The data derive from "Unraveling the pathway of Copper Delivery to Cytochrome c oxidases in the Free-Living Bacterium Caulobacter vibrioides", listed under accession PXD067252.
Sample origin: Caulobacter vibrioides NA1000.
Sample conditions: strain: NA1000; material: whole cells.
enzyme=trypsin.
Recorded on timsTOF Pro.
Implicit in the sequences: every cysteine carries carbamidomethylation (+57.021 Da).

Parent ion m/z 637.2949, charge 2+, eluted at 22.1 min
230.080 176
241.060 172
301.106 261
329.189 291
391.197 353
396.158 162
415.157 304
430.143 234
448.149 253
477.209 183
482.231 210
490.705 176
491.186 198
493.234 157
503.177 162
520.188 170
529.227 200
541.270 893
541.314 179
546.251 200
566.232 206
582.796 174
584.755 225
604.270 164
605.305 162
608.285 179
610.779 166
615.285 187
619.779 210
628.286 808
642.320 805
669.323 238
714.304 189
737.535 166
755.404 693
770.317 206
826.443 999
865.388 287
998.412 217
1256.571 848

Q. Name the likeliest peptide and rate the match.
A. DGGAM(ox)AITPDGPR - confident

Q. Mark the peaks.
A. b(3) (230.080); y(3) (329.189); b(5)-H2O (430.143); b(5) (448.149); y(5) (541.270); p-H2O++ (628.286); y(6) (642.320); b(8)-CH4SO (669.323); y(7) (755.404); y(8) (826.443)

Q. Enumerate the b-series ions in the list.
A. b3 and b5.